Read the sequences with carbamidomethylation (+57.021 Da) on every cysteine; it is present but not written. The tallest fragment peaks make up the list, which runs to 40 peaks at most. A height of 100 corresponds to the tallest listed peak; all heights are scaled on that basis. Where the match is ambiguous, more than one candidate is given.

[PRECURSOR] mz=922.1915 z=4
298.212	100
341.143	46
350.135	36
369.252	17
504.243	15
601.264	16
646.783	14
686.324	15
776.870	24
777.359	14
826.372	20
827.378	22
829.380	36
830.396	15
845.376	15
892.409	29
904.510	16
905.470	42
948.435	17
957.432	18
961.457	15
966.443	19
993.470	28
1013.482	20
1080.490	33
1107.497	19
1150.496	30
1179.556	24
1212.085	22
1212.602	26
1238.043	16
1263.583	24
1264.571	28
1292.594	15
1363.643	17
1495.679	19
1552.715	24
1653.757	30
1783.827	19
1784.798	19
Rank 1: AILAPAGDPYKDPM[+15.9949]FGIQMTGGSTAVNHSFEQYR
Estimated confidence: fairly confident, 85%
PTMs: oxidation on M14
Error: +0.8 ppm
Bonds covered: 12 of 33
Observed mass: 3684.737 Da
Order taken from the database: A1-L3, P5-D12, P13-G16, I17-Q18, G22-A25, S29-R34
Fragment annotation:
298.212	100 b3
341.143	46 int PAGD
350.135	36 unknown
369.252	17 b4
504.243	15 int DPYK
601.264	16 int PAGDPY
646.783	14 unknown
686.324	15 unknown
776.870	24 y14++
777.359	14 unknown
826.372	20 unknown
827.378	22 y15++
829.380	36 y6
830.396	15 unknown
845.376	15 unknown
892.409	29 unknown
904.510	16 unknown
905.470	42 unknown
948.435	17 y7-H2O
957.432	18 unknown
961.457	15 unknown
966.443	19 y7
993.470	28 unknown
1013.482	20 y18++
1080.490	33 y8
1107.497	19 unknown
1150.496	30 unknown
1179.556	24 y9
1212.085	22 unknown
1212.602	26 b12
1238.043	16 unknown
1263.583	24 unknown
1264.571	28 unknown
1292.594	15 unknown
1363.643	17 unknown
1495.679	19 y13
1552.715	24 y14
1653.757	30 y15
1783.827	19 unknown
1784.798	19 y16

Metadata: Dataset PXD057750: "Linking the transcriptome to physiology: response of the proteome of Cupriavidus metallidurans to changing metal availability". Sampled organism(s): Cupriavidus metallidurans CH34. The peptides result from digestion with trypsin. Fragmentation by HCD; spectra measured on Orbitrap Exploris 480.